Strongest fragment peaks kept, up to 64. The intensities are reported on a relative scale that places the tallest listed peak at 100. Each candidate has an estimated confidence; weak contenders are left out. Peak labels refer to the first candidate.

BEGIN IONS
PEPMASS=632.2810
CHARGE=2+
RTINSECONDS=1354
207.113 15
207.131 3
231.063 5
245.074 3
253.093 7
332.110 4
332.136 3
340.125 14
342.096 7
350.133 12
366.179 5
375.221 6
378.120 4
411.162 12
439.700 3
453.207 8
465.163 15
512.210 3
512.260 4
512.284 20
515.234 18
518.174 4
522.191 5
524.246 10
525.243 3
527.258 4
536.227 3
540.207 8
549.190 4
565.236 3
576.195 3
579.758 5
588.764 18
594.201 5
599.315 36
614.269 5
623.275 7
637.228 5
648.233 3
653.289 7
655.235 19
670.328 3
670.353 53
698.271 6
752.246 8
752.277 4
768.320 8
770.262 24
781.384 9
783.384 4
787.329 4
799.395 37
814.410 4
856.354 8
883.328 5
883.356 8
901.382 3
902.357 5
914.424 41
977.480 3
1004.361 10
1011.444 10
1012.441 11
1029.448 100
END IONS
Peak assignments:
1029.448 y9+
670.353 y6+
914.424 y8+
799.395 y7+
599.315 y5+
512.284 y4+
588.764 y10++
515.234 y9++
465.163 b4+
207.113 a2+
340.125 internal SHD
411.162 internal ASHD
350.133 b3+
1012.441 y9-H2O+ isotope
1004.361 b9+
1011.444 y9-H2O+
781.384 y7-H2O+
453.207 internal SHDL
253.093 internal HD
623.275 precursor-H2O++
375.221 y3+
594.201 b5+
231.063 internal DD
366.179 internal HDL
579.758 y10-H2O++
752.277 b7+
576.195 b5-H2O+
Putative peptide: SFDDEASHDLK
Match confidence: almost certain, 99%
Modified residues: none; Calculated mass: 1262.5415 Da; Error: +4.7 ppm; Bonds covered: 9 of 10; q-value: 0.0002

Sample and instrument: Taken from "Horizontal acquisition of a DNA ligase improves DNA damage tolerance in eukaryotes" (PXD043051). Sample species: Adineta vaga. Experimental condition: material: whole animal soluble protein extract. Cleaved with trypsin. The measurements were made on timsTOF Pro.